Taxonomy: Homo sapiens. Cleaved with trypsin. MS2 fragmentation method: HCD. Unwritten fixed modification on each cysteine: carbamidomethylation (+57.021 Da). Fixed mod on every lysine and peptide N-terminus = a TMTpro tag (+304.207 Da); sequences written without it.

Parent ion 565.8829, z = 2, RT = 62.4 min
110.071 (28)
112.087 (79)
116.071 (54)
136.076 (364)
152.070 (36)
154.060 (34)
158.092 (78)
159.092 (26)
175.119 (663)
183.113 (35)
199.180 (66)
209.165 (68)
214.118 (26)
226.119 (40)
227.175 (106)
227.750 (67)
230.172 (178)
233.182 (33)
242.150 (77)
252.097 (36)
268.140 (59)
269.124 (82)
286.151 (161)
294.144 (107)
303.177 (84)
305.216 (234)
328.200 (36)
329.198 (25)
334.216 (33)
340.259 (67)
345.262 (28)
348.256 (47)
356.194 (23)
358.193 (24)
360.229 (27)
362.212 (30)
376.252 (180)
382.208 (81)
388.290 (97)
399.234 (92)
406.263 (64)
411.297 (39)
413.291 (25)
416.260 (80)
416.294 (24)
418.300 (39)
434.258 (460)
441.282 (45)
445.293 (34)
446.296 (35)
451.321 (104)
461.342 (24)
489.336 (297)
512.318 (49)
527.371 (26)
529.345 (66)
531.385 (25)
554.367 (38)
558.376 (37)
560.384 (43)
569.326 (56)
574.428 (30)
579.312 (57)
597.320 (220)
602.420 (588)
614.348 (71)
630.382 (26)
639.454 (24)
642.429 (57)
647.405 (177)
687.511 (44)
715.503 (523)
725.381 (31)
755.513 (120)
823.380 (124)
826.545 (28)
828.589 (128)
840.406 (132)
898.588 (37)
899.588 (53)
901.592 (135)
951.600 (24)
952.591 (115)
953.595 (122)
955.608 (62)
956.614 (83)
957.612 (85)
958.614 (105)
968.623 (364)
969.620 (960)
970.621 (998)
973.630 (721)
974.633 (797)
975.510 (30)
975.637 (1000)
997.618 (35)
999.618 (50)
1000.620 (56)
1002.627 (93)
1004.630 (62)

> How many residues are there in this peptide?
Residues: 7.

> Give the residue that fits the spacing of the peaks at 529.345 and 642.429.
A gap of 113.084 fits leucine or isoleucine (L/I), residue mass 113.084.

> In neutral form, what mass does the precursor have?
It comes to 1129.751 Da, via (m/z − 1.00728) × 2.

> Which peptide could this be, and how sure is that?
* ALLLLQR | 99%

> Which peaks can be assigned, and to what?
175.119 y1; 602.420 b3; 715.503 b4; 489.336 b2; 305.216 cleaved tag; 376.252 b1; 286.151 y2-NH3; 828.589 b5; 755.513 y6; 399.234 y3-NH3; 303.177 y2; 416.260 y3; 112.087 R-NH3 immonium; 158.092 y1-NH3; 340.259 internal LLL; 529.345 y4; 642.429 y5; 512.318 y4-NH3; 348.256 a1; 687.511 a4; 574.428 a3; 461.342 a2

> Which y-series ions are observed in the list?
y1, y2, y3, y4, y5 and y6.

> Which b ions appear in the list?
b1, b2, b3, b4 and b5.

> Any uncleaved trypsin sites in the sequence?
Zero missed sites.